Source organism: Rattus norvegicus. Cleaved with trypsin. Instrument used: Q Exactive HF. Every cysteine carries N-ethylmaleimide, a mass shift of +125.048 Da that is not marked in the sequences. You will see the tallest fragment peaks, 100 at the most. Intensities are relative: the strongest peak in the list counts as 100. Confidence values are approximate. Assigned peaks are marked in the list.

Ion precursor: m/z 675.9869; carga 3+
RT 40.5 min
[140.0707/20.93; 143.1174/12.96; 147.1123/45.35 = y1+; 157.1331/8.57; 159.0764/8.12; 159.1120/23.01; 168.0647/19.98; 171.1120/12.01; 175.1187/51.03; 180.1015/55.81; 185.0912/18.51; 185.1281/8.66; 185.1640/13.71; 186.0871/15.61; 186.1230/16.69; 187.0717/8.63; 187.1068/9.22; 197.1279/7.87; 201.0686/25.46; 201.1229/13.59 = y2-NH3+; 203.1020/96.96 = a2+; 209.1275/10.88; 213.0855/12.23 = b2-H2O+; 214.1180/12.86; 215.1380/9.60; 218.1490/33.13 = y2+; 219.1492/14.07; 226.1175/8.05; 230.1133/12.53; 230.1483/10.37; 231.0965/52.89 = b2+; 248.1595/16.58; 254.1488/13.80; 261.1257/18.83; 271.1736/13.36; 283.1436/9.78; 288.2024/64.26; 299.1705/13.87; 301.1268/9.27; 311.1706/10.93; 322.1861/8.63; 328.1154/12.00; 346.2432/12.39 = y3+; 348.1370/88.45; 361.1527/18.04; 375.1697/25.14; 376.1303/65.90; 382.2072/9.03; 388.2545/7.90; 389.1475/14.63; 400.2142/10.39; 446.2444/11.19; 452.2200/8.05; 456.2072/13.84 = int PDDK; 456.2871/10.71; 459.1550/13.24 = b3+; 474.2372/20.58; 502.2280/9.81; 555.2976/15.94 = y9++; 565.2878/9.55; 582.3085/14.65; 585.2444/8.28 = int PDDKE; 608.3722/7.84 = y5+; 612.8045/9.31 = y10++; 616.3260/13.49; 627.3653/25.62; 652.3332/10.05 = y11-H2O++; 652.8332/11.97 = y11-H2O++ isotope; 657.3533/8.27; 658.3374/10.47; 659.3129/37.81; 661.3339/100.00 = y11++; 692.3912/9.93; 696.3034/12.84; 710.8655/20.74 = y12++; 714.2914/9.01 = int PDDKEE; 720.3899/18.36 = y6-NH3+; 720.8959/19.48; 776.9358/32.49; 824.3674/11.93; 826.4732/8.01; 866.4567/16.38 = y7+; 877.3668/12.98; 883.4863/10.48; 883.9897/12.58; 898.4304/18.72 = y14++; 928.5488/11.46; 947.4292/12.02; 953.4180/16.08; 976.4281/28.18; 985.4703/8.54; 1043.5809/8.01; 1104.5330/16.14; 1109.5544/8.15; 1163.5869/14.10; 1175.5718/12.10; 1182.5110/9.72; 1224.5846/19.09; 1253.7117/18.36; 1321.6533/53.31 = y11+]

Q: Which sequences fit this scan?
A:
  TECFVPDDKEEYVKAK (99%)
Probable second peptide in the scan: IM(ox)NVIGEPIDERGPIKTK, 3+, precursor 676.04. Ions: 248.1595: y2+, 261.1257: b2+, 375.1697: b3+, 474.2372: b4+, 928.5488: y8+, 1043.5809: y9+, 1253.7117: y11+